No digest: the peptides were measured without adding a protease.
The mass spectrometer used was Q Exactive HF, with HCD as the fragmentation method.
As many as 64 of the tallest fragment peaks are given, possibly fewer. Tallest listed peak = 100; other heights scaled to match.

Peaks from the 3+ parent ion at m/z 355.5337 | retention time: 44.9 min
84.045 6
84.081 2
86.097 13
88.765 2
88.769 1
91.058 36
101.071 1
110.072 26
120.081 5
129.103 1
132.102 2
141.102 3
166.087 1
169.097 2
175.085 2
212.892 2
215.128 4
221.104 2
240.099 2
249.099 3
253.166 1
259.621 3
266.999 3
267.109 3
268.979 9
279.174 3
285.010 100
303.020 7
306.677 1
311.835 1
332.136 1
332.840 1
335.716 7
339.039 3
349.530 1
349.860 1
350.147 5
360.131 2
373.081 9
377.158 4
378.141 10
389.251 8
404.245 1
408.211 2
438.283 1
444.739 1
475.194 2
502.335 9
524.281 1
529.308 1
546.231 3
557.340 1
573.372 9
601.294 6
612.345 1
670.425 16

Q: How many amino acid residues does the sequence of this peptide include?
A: Number of residues: 9.

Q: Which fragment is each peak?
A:
m/z 132.102: y1 +L
m/z 389.251: y3 +RT
m/z 502.335: y4 +I
m/z 573.372: y5 +A
m/z 670.425: y6 +P
m/z 335.716: y6 2+
m/z 404.245: y7 2+ +H
m/z 240.099: b2-H2O
m/z 377.158: b3-H2O
m/z 378.141: b3-NH3
m/z 475.194: b4-NH3
m/z 546.231: b5-NH3
m/z 408.211: b7-NH3 2+
m/z 101.071: a1
m/z 349.530: prec-H2O 3+
m/z 349.860: prec-NH3 3+
m/z 438.283: int. PAIR
m/z 84.045: immonium E-H2O
m/z 86.097: immonium L/I
m/z 110.072: immonium H

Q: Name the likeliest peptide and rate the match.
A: QEHPAIRTL 0.99

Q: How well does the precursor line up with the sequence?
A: Computed m/z 355.5331, giving +1.7 ppm error.

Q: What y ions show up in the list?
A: y1, y3, y4, y5, y6 and y7.

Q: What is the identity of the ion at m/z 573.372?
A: That peak, m/z 573.372, is y5: the last 5 residues (AIRTL), charge 1+.